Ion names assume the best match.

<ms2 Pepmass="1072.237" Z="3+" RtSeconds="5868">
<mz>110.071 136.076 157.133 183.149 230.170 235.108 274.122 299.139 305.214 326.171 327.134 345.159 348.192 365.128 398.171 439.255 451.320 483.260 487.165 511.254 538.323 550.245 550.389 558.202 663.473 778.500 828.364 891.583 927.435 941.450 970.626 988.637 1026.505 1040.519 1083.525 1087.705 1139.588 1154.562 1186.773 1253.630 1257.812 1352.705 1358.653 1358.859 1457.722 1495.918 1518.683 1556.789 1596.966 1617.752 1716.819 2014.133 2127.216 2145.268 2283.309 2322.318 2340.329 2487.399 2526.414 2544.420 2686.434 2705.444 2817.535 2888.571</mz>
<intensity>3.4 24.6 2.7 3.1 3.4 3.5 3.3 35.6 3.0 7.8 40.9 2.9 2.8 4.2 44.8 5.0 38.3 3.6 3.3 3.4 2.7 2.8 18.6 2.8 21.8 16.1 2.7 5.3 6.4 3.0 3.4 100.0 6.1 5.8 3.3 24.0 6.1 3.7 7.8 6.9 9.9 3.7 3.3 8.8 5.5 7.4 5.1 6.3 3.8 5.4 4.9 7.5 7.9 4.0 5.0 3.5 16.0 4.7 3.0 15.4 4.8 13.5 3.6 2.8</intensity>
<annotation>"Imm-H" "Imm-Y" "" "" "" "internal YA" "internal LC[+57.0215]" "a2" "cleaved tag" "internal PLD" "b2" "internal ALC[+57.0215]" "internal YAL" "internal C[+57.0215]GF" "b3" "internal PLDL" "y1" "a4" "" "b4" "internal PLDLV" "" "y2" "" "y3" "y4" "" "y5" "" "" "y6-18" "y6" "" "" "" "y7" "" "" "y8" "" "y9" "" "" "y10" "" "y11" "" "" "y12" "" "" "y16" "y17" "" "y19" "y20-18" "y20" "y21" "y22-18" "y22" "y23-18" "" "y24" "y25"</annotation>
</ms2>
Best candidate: YYALC[+57.0215]GFGGVLSC[+57.0215]GLTHTAVVPLDLVK[+304.2071], 0.99
Modifications: carbamidomethylation on C5, carbamidomethylation on C13 and a TMTpro tag on K27
Calculated monoisotopic mass: 3213.6891 Da
Intensity explained: 82%
Bonds covered: 21 of 26
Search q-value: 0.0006
Taxon: Rattus norvegicus
Measured neutral mass: 3213.689 Da
Residues whose order the peaks leave open: G9-V10, S12-L15

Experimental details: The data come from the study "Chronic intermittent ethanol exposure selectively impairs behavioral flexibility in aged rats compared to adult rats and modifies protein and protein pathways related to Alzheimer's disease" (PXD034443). The sample was obtained from Rattus norvegicus. Recorded for this sample: material: hippocampus; time: young adult (8 weeks old at start); tmt mix: ethanol gavage and water gavage rats; fraction: 14. The proteins were cleaved with trypsin. The measurements were made on Q Exactive HF.